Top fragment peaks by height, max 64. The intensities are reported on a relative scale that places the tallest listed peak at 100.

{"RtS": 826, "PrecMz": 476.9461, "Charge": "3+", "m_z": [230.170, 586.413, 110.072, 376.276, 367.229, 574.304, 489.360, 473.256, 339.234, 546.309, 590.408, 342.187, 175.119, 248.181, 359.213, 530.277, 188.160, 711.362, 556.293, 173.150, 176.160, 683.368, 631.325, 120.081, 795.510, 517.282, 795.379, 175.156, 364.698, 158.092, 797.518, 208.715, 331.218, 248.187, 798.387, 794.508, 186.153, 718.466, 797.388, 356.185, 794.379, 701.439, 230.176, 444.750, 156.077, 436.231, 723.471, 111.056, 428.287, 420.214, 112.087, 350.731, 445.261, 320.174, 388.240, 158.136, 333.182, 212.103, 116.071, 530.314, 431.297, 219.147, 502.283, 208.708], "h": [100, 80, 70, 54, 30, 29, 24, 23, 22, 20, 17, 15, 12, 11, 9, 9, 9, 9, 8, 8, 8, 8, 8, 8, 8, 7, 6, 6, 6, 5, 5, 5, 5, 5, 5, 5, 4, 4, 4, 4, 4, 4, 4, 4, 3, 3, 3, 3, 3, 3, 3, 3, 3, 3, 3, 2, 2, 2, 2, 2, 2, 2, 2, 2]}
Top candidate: [+229.1629]-ENTHQTLK[+229.1629] (99%)
Monoisotopic mass: 1427.8138 Da
Precursor mass error: +1.9 ppm
Matched intensity: 54%
Organism: Homo sapiens
Neutral mass: 1427.816 Da
Residues the ladder does not order: none
Fragment assignments: 376.276 y(1), 489.360 y(2), 590.408 y(3), 718.466 y(4), 359.213 b(1), 473.256 b(2), 574.304 b(3), 711.362 b(4), 356.185 b(4)++, 420.214 b(5)++, 701.439 y(4)-NH3, 350.731 y(4)-H2O++, 556.293 b(3)-H2O, 331.218 a(1), 445.261 a(2), 546.309 a(3), 683.368 a(4), 110.072 immonium H, 230.170 whole tag

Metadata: Biological source: Homo sapiens. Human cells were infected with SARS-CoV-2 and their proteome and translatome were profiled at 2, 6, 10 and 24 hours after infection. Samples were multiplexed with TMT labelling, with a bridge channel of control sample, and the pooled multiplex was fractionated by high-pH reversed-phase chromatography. Sample conditions: run type: fraction series; material: cells; fraction: 6. The proteins underwent trypsin digestion. MS2 spectra: HCD, acquired on Q Exactive HF.